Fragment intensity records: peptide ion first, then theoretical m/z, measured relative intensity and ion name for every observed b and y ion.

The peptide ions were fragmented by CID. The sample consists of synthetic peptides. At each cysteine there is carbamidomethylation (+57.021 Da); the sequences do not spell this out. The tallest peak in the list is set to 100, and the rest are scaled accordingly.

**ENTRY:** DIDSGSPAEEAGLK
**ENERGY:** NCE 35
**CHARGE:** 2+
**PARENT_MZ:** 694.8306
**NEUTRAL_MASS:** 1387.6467
productMz=1242.5485, intensity=8, ion=b13
productMz=1160.5430, intensity=29, ion=y12
productMz=1072.4429, intensity=4, ion=b11
productMz=1045.5160, intensity=19, ion=y11
productMz=1001.4058, intensity=4, ion=b10
productMz=958.4840, intensity=27, ion=y10
productMz=901.4625, intensity=24, ion=y9
productMz=872.3632, intensity=4, ion=b9
productMz=814.4305, intensity=100, ion=y8
productMz=743.3206, intensity=3, ion=b8
productMz=717.3777, intensity=2, ion=y7
productMz=672.2835, intensity=1, ion=b7
productMz=646.3406, intensity=6, ion=y6
productMz=637.3171, intensity=2, ion=y13++
productMz=580.7751, intensity=38, ion=y12++
productMz=575.2308, intensity=41, ion=b6
productMz=523.2617, intensity=1, ion=y11++
productMz=517.2980, intensity=6, ion=y5
productMz=488.1987, intensity=6, ion=b5
productMz=431.1772, intensity=8, ion=b4
productMz=407.7189, intensity=1, ion=y8++
productMz=388.2554, intensity=4, ion=y4
productMz=344.1452, intensity=7, ion=b3
productMz=317.2183, intensity=3, ion=y3
productMz=229.1183, intensity=6, ion=b2

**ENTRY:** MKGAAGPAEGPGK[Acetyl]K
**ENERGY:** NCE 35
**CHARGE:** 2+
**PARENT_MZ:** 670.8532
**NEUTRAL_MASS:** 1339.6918
productMz=1209.6586, intensity=2, ion=y13
productMz=1194.5936, intensity=13, ion=b13
productMz=1081.5636, intensity=100, ion=y12
productMz=1024.5422, intensity=15, ion=y11
productMz=967.4666, intensity=1, ion=b11
productMz=953.5051, intensity=57, ion=y10
productMz=882.4680, intensity=91, ion=y9
productMz=870.4138, intensity=8, ion=b10
productMz=825.4465, intensity=54, ion=y8
productMz=813.3923, intensity=29, ion=b9
productMz=728.3937, intensity=3, ion=y7
productMz=684.3497, intensity=5, ion=b8
productMz=657.3566, intensity=13, ion=y6
productMz=613.3126, intensity=3, ion=b7
productMz=605.3329, intensity=33, ion=y13++
productMz=597.8004, intensity=11, ion=b13++
productMz=541.2855, intensity=3, ion=y12++
productMz=528.3140, intensity=42, ion=y5
productMz=516.2599, intensity=19, ion=b6
productMz=477.2562, intensity=1, ion=y10++
productMz=471.2926, intensity=13, ion=y4
productMz=459.2384, intensity=24, ion=b5
productMz=441.7376, intensity=4, ion=y9++
productMz=413.2269, intensity=4, ion=y8++
productMz=388.2013, intensity=10, ion=b4
productMz=374.2398, intensity=2, ion=y3
productMz=317.2183, intensity=6, ion=y2
productMz=260.1427, intensity=11, ion=b2

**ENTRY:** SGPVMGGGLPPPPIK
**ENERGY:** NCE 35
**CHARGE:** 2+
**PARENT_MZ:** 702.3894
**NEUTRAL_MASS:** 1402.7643
productMz=1259.7180, intensity=1, ion=y13
productMz=1257.6660, intensity=5, ion=b14
productMz=1162.6653, intensity=1, ion=y12
productMz=1144.5819, intensity=1, ion=b13
productMz=1063.5969, intensity=16, ion=y11
productMz=1047.5292, intensity=4, ion=b12
productMz=950.4764, intensity=5, ion=b11
productMz=932.5564, intensity=46, ion=y10
productMz=875.5349, intensity=12, ion=y9
productMz=853.4236, intensity=12, ion=b10
productMz=818.5134, intensity=10, ion=y8
productMz=761.4920, intensity=6, ion=y7
productMz=756.3709, intensity=46, ion=b9
productMz=658.8734, intensity=7, ion=y14++
productMz=648.4079, intensity=100, ion=y6
productMz=643.2868, intensity=3, ion=b8
productMz=630.3627, intensity=30, ion=y13++
productMz=586.2654, intensity=3, ion=b7
productMz=581.8363, intensity=7, ion=y12++
productMz=551.3552, intensity=9, ion=y5
productMz=532.3021, intensity=3, ion=y11++
productMz=529.2439, intensity=4, ion=b6
productMz=472.2224, intensity=14, ion=b5
productMz=454.3024, intensity=13, ion=y4
productMz=409.7604, intensity=1, ion=y8++
productMz=357.2496, intensity=4, ion=y3
productMz=341.1819, intensity=5, ion=b4
productMz=242.1135, intensity=2, ion=b3

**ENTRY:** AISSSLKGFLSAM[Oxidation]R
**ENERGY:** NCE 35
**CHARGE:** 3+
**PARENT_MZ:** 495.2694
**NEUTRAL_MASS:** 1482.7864
productMz=891.4935, intensity=3, ion=b9
productMz=650.3399, intensity=100, ion=y12++
productMz=606.8239, intensity=9, ion=y11++
productMz=593.3076, intensity=4, ion=y5
productMz=581.8270, intensity=3, ion=b12++
productMz=563.3079, intensity=3, ion=y10++
productMz=546.3084, intensity=3, ion=b11++
productMz=519.7919, intensity=4, ion=y9++
productMz=502.7924, intensity=3, ion=b10++
productMz=480.2235, intensity=15, ion=y4
productMz=446.2245, intensity=4, ion=b5
productMz=393.1915, intensity=5, ion=y3
productMz=372.7162, intensity=1, ion=b8++
productMz=322.1544, intensity=2, ion=y2
productMz=297.1574, intensity=2, ion=y5++
productMz=272.1605, intensity=1, ion=b3
productMz=240.6154, intensity=2, ion=y4++
productMz=185.1284, intensity=11, ion=b2